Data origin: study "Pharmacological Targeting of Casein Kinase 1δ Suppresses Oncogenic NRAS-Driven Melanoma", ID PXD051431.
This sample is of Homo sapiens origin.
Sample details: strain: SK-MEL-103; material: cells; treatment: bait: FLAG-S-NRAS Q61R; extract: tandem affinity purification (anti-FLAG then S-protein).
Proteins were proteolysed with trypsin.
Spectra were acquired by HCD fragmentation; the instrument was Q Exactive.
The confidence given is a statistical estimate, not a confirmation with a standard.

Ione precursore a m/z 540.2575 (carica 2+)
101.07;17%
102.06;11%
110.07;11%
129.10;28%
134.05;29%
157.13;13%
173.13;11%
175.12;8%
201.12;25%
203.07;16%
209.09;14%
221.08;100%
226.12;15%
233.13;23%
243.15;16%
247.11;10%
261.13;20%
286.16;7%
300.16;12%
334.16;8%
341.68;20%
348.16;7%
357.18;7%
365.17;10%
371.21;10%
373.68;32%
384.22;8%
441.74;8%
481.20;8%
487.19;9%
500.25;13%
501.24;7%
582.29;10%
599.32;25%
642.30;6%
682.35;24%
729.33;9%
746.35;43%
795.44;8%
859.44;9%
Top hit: NKQEVM[Oxidation]ISD
Probability: 99%
Could also be: none found
Modified residues: oxidation on M6
Precursor error: +3.7 ppm
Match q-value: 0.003
Protein's organism: Homo sapiens
Neutral mass: 1078.500 Da
Residues the ladder does not order: N1-K2
Peak labels:
101.07;17% (imm Q)
102.06;11% (imm E)
110.07;11% (?)
129.10;28% (?)
134.05;29% (y1)
157.13;13% (?)
173.13;11% (int(IS-CO))
175.12;8% (?)
201.12;25% (int(IS))
203.07;16% (y2-H2O)
209.09;14% (?)
221.08;100% (y2)
226.12;15% (b2-NH3)
233.13;23% (int(M[Oxidation]I-CO))
243.15;16% (b2)
247.11;10% (int(VM[Oxidation]))
261.13;20% (int(M[Oxidation]I))
286.16;7% (?)
300.16;12% (b5++)
334.16;8% (y3)
341.68;20% (?)
348.16;7% (int(M[Oxidation]IS))
357.18;7% (int(QEV))
365.17;10% (b6-NH3++)
371.21;10% (b3)
373.68;32% (b6++)
384.22;8% (?)
441.74;8% (?)
481.20;8% (y4)
487.19;9% (?)
500.25;13% (b4)
501.24;7% (?)
582.29;10% (b5-NH3)
599.32;25% (b5)
642.30;6% (?)
682.35;24% (b6-CH4SO)
729.33;9% (b6-NH3)
746.35;43% (b6)
795.44;8% (b7-CH4SO)
859.44;9% (b7)